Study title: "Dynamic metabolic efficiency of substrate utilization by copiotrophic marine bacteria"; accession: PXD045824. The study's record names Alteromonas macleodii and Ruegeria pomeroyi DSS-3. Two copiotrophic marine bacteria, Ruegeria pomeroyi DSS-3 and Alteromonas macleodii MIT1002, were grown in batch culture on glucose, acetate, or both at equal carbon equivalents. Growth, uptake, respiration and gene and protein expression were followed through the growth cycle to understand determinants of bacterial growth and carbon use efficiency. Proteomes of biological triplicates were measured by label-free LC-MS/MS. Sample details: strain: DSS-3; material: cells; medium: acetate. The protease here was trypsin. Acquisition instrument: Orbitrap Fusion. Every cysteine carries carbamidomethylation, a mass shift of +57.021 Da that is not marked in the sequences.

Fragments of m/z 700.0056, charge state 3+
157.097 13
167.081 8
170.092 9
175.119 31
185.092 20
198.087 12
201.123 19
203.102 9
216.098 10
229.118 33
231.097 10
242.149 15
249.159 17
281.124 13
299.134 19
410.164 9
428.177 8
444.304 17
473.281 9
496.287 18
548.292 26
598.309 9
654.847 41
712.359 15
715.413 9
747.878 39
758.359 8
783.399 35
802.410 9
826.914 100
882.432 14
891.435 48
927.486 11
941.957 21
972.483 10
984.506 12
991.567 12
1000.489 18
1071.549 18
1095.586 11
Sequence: GGTTESAADLSYEASVDRLR, 99%
Modified residues: none; Calculated mass: 2096.9974 Da; Matched intensity: 67%; Backbone bonds with an ion: 10 of 19; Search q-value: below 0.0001; Measured neutral mass: 2096.995 Da; Residues the ladder does not order: G1-T3, S11-D17, R18-L19
Identified fragments: y1 at 175.119, int(TT-H2O) at 185.092, b3-H2O at 198.087, int(LS) at 201.123, int(TT) at 203.102, b3 at 216.098, int(DL) at 229.118, int(TE) at 231.097, b4-H2O at 299.134, b5-H2O at 428.177, y3 at 444.304, y10 2+ at 598.309, y11 2+ at 654.847, y12 2+ at 712.359, y13 2+ at 747.878, y14 2+ at 783.399, y15 2+ at 826.914, y16-H2O 2+ at 882.432, y16 2+ at 891.435, y17 2+ at 941.957